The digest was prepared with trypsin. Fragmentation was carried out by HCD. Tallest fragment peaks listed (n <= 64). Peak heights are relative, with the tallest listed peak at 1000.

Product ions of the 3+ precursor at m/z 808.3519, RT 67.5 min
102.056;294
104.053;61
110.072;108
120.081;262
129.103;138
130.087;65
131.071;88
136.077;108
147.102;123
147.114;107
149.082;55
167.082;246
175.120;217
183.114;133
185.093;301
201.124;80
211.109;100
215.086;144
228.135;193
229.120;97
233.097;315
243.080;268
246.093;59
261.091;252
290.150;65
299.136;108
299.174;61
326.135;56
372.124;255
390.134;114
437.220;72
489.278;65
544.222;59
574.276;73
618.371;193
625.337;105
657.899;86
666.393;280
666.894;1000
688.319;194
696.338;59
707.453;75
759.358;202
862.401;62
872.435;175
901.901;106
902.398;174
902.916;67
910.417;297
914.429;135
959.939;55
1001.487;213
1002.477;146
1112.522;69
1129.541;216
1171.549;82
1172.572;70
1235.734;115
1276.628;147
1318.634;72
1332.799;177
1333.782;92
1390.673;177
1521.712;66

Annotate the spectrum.
y1 at 175.12; y2 at 290.15; y3 at 437.22; y4 at 574.28; y5 at 688.32; y6 at 759.36; y7 at 872.44; y8 at 1001.49; y9 at 1129.54; y10 at 1276.63; y11 at 1390.67; y12 at 1521.71; y15^2+ at 910.42; b2 at 261.09; b3 at 390.13; y9-NH3 at 1112.52; y15-NH3^2+ at 901.90; b2-H2O at 243.08; b3-H2O at 372.12; a1 at 102.06; a2 at 233.10; int. PS-H2O at 167.08; int. PS at 185.09; int. EV-CO at 201.12; int. EV-H2O at 211.11; int. EV at 229.12; int. NM at 246.09; int. PSN at 299.14; int. LAN at 299.17; int. PSNMN at 544.22; imm(M) at 104.05; imm(H) at 110.07; imm(F) at 120.08; y15-NH3^2+ 13C at 902.40

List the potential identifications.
{"EMEVDPSNMNFQELANHFDR": 0.99}

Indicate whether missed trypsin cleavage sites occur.
No.

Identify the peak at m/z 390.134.
The m/z 390.134 peak is b3, meaning the first 3 residues (EME), charge 1+.

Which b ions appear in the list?
b2 and b3.

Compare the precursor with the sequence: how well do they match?
The error is +0.9 ppm relative to the theoretical m/z of 808.3512.